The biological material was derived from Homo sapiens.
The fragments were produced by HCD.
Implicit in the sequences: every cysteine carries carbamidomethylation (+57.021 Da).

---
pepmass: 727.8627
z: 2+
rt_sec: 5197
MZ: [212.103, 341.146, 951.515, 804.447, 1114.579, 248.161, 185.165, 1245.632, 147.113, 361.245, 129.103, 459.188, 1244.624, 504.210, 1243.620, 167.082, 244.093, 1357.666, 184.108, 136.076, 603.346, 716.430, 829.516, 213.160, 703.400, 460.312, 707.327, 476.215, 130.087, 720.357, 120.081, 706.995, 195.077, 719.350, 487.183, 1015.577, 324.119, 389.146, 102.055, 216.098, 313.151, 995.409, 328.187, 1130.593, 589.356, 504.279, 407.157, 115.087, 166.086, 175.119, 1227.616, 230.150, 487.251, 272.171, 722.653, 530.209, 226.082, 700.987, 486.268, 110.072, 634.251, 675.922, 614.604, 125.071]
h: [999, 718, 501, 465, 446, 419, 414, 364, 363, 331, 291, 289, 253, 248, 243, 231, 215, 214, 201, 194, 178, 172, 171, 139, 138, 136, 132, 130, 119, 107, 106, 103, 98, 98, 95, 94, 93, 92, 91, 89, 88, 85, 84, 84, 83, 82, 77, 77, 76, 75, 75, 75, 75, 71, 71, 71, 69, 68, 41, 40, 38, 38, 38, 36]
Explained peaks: 147.113 (y1), 248.161 (y2), 361.245 (y3), 460.312 (y4), 589.356 (y5), 703.400 (y6), 804.447 (y7), 951.515 (y8), 1114.579 (y9), 1243.620 (y10), 1357.666 (y11), 212.103 (b2), 341.146 (b3), 504.210 (b4), 995.409 (b8), 129.103 (y1-H2O), 130.087 (y1-NH3), 230.150 (y2-H2O), 195.077 (b2-NH3), 324.119 (b3-NH3), 487.183 (b4-NH3), 634.251 (b5-NH3), 184.108 (a2), 313.151 (a3), 476.215 (a4), 719.350 (precursor-NH3²⁺), 185.165 (internal VL-CO), 213.160 (internal VL), 216.098 (internal TN), 226.082 (internal NE-H2O), 244.093 (internal NE), 389.146 (internal NEY-H2O), 407.157 (internal NEY), 102.055 (imm(E)), 120.081 (imm(F)), 136.076 (imm(Y)), 1244.624 (y10 isotope), 1245.632 (y10 2nd isotope)
First choice: PNEYFTNEVLTK
ID confidence: 99%
Lower-ranked matches: none
Elemental formula: C66H99N15O22 | Calculated monoisotopic mass: 1453.7089 Da | Error: +1.3 ppm | Matched intensity: 77% | Bonds covered: 11 of 11 | From protein: Nucleosome assembly protein 1-like 1 (NAP1L1, P55209) | Taxon: Homo sapiens | Neutral mass: 1453.711 Da | Order not fixed by the main ion series: none